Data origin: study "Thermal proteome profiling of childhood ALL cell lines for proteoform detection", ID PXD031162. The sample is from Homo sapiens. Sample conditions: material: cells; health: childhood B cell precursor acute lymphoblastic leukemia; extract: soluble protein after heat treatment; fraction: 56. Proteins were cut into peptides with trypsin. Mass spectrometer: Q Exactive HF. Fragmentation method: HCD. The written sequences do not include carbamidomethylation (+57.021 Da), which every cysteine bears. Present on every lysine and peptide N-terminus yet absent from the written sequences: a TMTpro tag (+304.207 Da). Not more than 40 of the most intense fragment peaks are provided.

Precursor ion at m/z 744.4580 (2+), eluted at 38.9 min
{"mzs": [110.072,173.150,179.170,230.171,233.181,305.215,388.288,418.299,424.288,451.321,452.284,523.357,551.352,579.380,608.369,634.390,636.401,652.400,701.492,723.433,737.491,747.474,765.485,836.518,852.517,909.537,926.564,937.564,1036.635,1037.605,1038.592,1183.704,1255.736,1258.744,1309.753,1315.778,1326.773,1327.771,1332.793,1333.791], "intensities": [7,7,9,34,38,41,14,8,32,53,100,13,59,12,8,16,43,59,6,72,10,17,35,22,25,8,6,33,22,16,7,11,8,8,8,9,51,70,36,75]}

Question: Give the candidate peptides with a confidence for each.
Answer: FVTISGQK [almost certain, 99%]

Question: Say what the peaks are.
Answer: 452.284 is b1 | 723.433 is y4 | 652.400 is b3 | 551.352 is b2 | 451.321 is y1 | 636.401 is y3 | 305.215 is whole tag | 765.485 is b4 | 937.564 is y6 | 424.288 is a1 | 852.517 is b5 | 836.518 is y5 | 1036.635 is y7 | 747.474 is b4-H2O | 634.390 is b3-H2O | 1037.605 is b7 | 523.357 is a2 | 579.380 is y2 | 737.491 is a4 | 909.537 is b6

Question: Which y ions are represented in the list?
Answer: y1, y2, y3, y4, y5, y6 and y7.